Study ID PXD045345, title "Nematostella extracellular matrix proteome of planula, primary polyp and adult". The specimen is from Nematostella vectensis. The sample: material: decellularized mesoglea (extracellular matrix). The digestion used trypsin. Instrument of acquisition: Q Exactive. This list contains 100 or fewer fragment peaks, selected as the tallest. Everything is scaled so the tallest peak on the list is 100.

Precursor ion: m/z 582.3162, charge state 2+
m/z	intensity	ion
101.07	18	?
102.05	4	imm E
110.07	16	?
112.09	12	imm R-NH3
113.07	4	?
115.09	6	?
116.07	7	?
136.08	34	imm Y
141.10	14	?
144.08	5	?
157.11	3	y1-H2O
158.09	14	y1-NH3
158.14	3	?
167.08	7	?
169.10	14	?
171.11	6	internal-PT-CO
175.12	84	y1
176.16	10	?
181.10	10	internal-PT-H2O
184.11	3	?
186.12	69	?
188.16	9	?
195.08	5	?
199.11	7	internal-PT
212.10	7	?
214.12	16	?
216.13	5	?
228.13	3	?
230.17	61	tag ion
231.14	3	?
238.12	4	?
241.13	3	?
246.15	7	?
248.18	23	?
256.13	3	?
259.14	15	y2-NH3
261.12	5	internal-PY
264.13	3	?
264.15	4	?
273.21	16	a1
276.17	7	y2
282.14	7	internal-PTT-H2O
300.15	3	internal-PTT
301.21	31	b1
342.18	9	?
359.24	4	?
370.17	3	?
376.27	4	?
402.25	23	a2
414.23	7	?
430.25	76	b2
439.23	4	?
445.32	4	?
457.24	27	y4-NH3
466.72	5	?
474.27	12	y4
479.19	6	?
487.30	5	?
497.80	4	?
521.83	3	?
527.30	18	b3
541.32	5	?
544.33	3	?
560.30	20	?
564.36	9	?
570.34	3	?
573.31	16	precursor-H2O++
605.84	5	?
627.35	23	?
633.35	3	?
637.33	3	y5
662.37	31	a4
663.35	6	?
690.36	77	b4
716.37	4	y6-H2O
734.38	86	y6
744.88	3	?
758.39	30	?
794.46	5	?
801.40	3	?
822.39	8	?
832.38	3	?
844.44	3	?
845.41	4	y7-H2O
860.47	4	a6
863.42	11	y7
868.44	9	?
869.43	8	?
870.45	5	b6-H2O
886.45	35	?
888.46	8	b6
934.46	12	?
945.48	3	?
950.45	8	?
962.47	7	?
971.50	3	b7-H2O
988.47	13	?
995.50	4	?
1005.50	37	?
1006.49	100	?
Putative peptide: [TMT6plex]-AEPYPTTR
Posterior probability: 0.99
Could also be: n/a
PTMs: a TMT 6/10/11-plex tag on the N-terminus; Chemical formula: C49[13C]4H83N12[15N]O16; Theoretical neutral mass: 1162.6185 Da; Precursor mass error: -0.6 ppm; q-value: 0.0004; Order taken from the database: P5-T6